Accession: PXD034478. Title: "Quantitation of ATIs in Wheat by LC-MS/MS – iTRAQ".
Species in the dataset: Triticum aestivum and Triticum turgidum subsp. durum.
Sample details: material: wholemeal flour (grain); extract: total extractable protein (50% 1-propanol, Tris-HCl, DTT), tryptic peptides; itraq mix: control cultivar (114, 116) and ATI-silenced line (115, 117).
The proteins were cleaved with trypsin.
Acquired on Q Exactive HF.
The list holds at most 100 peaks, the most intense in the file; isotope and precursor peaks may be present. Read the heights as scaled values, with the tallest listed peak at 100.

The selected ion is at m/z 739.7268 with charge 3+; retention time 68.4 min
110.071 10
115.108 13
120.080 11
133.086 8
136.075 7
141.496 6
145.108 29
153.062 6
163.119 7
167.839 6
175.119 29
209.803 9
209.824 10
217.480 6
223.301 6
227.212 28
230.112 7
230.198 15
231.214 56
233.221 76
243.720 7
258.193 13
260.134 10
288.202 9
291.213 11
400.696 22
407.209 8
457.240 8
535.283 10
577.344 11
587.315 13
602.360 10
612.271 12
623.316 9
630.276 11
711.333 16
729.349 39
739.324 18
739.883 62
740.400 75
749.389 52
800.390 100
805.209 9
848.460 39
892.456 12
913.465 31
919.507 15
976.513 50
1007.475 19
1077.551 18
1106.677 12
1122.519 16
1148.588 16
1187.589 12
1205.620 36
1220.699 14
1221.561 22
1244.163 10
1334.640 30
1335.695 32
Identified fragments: tag reporter (115.108), imm. F (120.080), intact tag (145.108), y1+ (175.119), GAT internal (230.112), y2+ (288.202), b5-H2O+ (612.271), b5+ (630.276), b6-H2O+ (711.333), b6+ (729.349), y6+ (749.389), b7+ (800.390), y7+ (848.460), b8+ (913.465), y8+ (919.507), y9+ (976.513), y10+ (1077.551), y11+ (1148.588), y12-H2O+ (1187.589), y12+ (1205.620)
Interpretation: [+144.1021]-EDGPSVAIVGATGAVGQEFLR [99%]
Mods: an iTRAQ 4-plex tag on the N-terminus; Molecular formula: C94[13C]3H157N26[15N]O32; Calculated monoisotopic mass: 2216.1559 Da; Error: +1.2 ppm; Intensity explained: 43%; Bonds covered: 13 of 20; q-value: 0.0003